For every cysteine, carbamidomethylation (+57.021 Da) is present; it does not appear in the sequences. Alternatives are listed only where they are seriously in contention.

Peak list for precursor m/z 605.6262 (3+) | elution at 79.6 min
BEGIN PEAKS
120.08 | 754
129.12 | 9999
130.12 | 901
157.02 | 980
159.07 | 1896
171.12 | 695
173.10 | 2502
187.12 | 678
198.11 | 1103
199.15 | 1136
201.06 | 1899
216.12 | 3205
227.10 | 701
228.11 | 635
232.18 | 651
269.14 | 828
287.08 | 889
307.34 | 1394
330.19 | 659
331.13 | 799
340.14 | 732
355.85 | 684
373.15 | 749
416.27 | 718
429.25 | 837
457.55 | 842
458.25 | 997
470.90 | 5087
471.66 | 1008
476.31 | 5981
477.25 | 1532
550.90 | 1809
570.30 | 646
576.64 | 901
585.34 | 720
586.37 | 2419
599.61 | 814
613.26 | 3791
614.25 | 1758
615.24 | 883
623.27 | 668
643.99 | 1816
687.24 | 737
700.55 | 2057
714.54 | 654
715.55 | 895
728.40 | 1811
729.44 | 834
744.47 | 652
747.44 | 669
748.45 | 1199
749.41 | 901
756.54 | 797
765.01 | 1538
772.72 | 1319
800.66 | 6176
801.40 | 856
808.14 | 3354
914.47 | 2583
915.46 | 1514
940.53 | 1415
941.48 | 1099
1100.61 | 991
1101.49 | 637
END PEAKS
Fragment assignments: {"immonium F": 120.08, "y1-H2O": 157.02, "immonium W": 159.07, "b2-H2O": 198.11, "b2-NH3": 199.15, "b2": 216.12, "y2": 232.18, "b3-H2O": 269.14, "b3": 287.08, "y5 2+": 307.34, "b4": 416.27, "y4": 476.31, "y4 isotope": 477.25, "y8 2+": 550.90, "y14 3+": 576.64, "y9 2+": 586.37, "p-H2O 3+": 599.61, "y5": 613.26, "y5 isotope": 614.25, "y10 2+": 643.99, "y11 2+": 700.55, "y6": 728.40, "y6 isotope": 729.44, "y12 2+": 765.01, "y13 2+": 800.66, "y7": 914.47, "y7 isotope": 915.46, "y8": 1100.61, "y8 isotope": 1101.49}
Interpretation: SKAELDAWWDHPFGR (prob. 0.99)
Modified residues: none
Chemical formula: C84H115N23O23
Precursor error: +1.7 ppm
Explained intensity: 52%
Cleavages seen: 12 of 14
From protein: DNA-binding protein (HKX05_10455, A0A7Y7QZA1)
Residues: 24-38
Precursor neutral mass: 1813.857 Da

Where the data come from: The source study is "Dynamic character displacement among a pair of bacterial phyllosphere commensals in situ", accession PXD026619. The study covers Rhizobium sp. Leaf68 and Sphingomonas sp. Leaf257. Digestion of the proteins employed trypsin. Spectra from Orbitrap Fusion, fragmentation method HCD. Low-resolution MS/MS; allow 0.5 m/z on fragment masses.